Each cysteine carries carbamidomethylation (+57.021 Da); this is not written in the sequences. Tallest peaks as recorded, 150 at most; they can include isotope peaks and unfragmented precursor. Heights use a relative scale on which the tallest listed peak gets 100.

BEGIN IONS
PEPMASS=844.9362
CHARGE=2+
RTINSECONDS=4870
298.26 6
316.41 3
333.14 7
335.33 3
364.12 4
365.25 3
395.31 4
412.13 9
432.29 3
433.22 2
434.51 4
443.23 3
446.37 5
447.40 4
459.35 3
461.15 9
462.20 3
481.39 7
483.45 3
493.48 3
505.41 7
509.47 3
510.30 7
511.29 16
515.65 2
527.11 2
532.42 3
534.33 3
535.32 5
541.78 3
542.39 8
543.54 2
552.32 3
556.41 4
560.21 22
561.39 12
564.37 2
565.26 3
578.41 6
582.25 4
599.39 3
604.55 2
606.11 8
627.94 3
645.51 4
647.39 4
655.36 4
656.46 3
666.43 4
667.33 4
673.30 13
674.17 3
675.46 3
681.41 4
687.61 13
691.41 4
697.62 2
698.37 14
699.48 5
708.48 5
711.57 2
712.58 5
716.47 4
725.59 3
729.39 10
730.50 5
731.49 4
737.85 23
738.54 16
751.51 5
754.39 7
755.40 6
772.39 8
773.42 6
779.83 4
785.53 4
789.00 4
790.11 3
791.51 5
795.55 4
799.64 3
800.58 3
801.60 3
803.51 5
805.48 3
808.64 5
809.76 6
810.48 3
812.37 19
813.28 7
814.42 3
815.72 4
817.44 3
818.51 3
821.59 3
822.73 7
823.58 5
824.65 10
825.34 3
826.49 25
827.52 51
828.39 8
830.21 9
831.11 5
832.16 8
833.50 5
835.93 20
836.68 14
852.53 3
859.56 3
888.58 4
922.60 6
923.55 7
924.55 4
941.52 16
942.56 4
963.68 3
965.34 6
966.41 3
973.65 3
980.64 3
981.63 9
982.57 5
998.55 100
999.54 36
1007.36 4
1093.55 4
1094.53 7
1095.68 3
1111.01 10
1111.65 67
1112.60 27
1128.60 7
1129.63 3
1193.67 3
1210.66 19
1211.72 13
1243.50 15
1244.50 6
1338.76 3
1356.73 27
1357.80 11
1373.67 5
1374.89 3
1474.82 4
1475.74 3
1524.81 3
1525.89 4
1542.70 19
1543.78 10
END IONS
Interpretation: TLTYVIGENHDLWK (confident)
Chemical formula: C78H117N19O23
Monoisotopic mass: 1687.8570 Da
Share of listed intensity explained: 52%
Bond coverage: 12 of 13
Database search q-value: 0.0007
Protein match: Inactive diphosphatase DCS2 (DCS2, Q12123)
Taxon: Saccharomyces cerevisiae
Neutral mass: 1687.858 Da
Order not fixed by the main ion series: T1-L2
Annotation:
298.26  b3-18
333.14  y2
446.37  y3
461.15  b4-18
462.20  b4-18 iso1
560.21  b5-18
561.39  y4
578.41  b5
673.30  b6-18
674.17  b6-18 iso1
681.41  y5-17
687.61  y11(2+)
691.41  b6
698.37  y5
699.48  y5 iso1
737.85  y12(2+)
812.37  y6
813.28  y6 iso1
835.93  prec-18(2+)
859.56  b8-18
941.52  y7
942.56  y7 iso1
998.55  y8
999.54  y8 iso1
1093.55  y9-18
1094.53  y9-17
1095.68  y9-17 iso1
1111.65  y9
1112.60  y9 iso1
1128.60  b10
1129.63  b10 iso1
1193.67  y10-17
1210.66  y10
1211.72  y10 iso1
1243.50  b11
1244.50  b11 iso1
1338.76  b12-18
1356.73  b12
1357.80  b12 iso1
1373.67  y11
1474.82  y12
1475.74  y12 iso1
1524.81  b13-18
1542.70  b13
1543.78  b13 iso1

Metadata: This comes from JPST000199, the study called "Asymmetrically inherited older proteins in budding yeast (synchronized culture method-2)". This sample is of Saccharomyces cerevisiae origin. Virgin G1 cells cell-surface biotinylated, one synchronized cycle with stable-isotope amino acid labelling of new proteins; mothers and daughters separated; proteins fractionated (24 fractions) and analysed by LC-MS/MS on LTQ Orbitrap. Proteolytic enzyme: trypsin. The spectra were recorded on LTQ Orbitrap. Fragments were measured at unit resolution, so match them within 0.5 m/z.